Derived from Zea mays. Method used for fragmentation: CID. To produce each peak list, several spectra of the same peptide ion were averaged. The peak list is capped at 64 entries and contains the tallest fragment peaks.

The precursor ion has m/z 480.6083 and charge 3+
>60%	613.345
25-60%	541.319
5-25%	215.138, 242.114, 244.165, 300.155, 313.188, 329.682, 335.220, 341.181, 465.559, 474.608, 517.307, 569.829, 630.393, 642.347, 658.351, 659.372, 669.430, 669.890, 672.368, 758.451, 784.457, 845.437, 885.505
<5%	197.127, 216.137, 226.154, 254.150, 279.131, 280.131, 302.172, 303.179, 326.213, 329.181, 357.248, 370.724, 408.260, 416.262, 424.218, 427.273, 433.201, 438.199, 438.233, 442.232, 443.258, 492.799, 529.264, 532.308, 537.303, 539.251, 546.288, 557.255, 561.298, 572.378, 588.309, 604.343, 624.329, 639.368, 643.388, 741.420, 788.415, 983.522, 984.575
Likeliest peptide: TLSGPVTDPSKLPK (prob. 99%)
Mods: none
Calculated monoisotopic mass: 1438.8031 Da
From protein: Glutamine synthetase root isozyme 3 (GLN4, P38561)
Species: Zea mays
Assignments:
b2-H2O 197.127
b2 215.138
SK internal 216.137
y2-H2O 226.154
SGP internal 242.114
y2 244.165
GPV internal 254.150
b3 302.172
PSK internal 313.188
y6-H2O++ 326.213
y6++ 335.220
b4-H2O 341.181
y3 357.248
b5-H2O 438.233
y8++ 443.258
precursor-H2O+++ 474.608
y10-H2O++ 532.308
b6-H2O 537.303
y10++ 541.319
y11++ 569.829
y5 572.378
y12-H2O++ 604.343
y12++ 613.345
y6 669.430
y13++ 669.890
y7 784.457
y8 885.505
y9 984.575